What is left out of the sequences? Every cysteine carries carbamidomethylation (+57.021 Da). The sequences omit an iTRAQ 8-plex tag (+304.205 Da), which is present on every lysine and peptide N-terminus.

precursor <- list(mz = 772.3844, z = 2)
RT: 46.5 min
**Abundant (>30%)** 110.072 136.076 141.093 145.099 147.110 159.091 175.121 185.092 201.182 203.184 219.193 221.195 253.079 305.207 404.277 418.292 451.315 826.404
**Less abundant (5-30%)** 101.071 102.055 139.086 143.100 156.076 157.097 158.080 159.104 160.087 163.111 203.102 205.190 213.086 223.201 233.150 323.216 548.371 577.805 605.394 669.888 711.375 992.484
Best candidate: VCFDPSAETTL - 0.60
Interpreted peaks: 102.055 (Imm-E), 233.150 (y(2)+), 404.277 (b(1)+), 711.375 (b(3)+), 826.404 (b(4)+), 992.484 (b(6)-H2O+)

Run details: This one is from Penaeus vannamei. Sample conditions: material: hepatopancreas; treatment: white spot syndrome virus infection; time: 12 h post infection. Protein digestion was performed with trypsin. Mass spectrometer: Q Exactive HF.